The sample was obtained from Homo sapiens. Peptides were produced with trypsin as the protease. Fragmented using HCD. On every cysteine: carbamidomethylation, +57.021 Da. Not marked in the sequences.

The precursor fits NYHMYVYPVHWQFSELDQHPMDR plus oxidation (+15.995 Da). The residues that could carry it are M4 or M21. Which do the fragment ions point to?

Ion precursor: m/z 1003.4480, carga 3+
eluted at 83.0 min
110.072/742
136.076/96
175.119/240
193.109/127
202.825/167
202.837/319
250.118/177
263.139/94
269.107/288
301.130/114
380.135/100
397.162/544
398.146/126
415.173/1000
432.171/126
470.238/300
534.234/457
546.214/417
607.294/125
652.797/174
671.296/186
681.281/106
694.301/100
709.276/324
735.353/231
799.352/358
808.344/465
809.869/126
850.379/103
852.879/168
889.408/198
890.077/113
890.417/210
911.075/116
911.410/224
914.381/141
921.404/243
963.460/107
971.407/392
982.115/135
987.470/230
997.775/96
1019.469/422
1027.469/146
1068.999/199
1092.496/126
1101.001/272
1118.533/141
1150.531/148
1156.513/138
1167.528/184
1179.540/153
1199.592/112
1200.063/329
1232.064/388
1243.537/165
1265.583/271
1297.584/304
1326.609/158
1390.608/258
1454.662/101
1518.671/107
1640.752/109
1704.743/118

A modification at M21 accounts for y4 at 534.234, b6 at 808.344 and y16^2 at 1019.469, whereas one at M4 does not. Position of the modification: M21. Written out: NYHMYVYPVHWQFSELDQHPM[Oxidation]DR.

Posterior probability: 99%
Peaks accounted for: immonium H (110.072) | immonium Y (136.076) | y1 (175.119) | a2 (250.118) | internal YV (263.139) | internal HM (269.107) | internal YH (301.130) | b3-18 (397.162) | b3-17 (398.146) | b3 (415.173) | internal YHM (432.171) | y4-64 (470.238) | y4 (534.234) | b4 (546.214) | y5-64 (607.294) | b10^2 (652.797) | y5 (671.296) | a5 (681.281) | b5 (709.276) | y6-64 (735.353) | y6 (799.352) | b6 (808.344) | b12^2 (809.869) | y7-64 (850.379) | y13^2 (852.879) | y14-64^2 (889.408) | y21^3 (911.075) | y21^3 isotope (911.410) | y7 (914.381) | y14^2 (921.404) | y8-64 (963.460) | b7 (971.407) | prec-64^3 (982.115) | y16-64^2 (987.470) | prec-17^3 (997.775) | y16^2 (1019.469) | y8 (1027.469) | y17-64^2 (1068.999) | y17-17^2 (1092.496) | y17^2 (1101.001) | y18-64^2 (1118.533) | y18^2 (1150.531) | y9 (1156.513) | b9 (1167.528) | y10-64 (1179.540) | y19-64^2 (1200.063) | y19^2 (1232.064) | y10 (1243.537) | y20-64^2 (1265.583) | y20^2 (1297.584) | y11-64 (1326.609) | y11 (1390.608) | y12-64 (1454.662) | y12 (1518.671) | y13-64 (1640.752) | y13 (1704.743)